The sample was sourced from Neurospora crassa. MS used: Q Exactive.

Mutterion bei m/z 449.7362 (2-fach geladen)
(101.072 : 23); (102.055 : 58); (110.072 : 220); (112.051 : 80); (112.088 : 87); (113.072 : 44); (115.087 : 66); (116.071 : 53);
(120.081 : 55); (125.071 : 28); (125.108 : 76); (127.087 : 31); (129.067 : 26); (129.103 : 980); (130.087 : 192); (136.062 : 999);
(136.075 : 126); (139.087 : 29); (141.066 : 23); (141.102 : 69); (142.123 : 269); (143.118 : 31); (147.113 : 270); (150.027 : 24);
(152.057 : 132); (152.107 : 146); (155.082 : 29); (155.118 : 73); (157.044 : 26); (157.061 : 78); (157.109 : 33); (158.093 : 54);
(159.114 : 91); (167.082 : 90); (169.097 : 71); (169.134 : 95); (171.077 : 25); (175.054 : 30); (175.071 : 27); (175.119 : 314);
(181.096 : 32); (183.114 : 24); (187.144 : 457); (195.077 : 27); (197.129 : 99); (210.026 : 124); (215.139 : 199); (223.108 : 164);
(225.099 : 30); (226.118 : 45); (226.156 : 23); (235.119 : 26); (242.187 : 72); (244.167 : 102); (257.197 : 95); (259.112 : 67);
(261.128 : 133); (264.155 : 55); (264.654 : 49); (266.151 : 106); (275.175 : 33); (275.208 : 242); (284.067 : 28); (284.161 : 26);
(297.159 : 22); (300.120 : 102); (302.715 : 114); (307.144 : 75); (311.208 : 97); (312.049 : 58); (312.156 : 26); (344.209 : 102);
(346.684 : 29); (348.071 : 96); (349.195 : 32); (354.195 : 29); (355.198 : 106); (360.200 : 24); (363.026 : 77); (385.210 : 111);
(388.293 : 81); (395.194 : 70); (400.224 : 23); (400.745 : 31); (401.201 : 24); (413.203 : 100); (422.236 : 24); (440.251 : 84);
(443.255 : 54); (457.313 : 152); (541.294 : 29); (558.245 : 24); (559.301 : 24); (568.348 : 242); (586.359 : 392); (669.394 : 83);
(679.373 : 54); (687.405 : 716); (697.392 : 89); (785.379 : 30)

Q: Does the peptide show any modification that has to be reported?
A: Yes (phosphorylation on S4).

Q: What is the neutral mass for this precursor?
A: 897.458 Da, obtained as 2 × (m/z − 1.00728).

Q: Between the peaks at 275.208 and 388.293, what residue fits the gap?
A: The residue matching the gap of 113.085 is leucine or isoleucine (L/I), residue mass 113.084.

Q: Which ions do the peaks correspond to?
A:
147.113  y1
275.208  y2
388.293  y3
785.379  y6
215.139  b2
129.103  y1-H2O
130.087  y1-NH3
257.197  y2-H2O
457.313  y4-H3PO4
586.359  y5-H3PO4
687.405  y6-H3PO4
344.209  y6-H3PO4^2
197.129  b2-H2O
413.203  b4-H3PO4
187.144  a2
400.745  prec-H3PO4^2
102.055  imm. E

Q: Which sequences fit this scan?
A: LTES(+79.97)IKK [99%]

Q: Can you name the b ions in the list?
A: b2.

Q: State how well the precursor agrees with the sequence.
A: Calculated m/z: 449.7359; error: +0.7 ppm.

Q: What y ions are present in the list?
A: y1, y2, y3 and y6.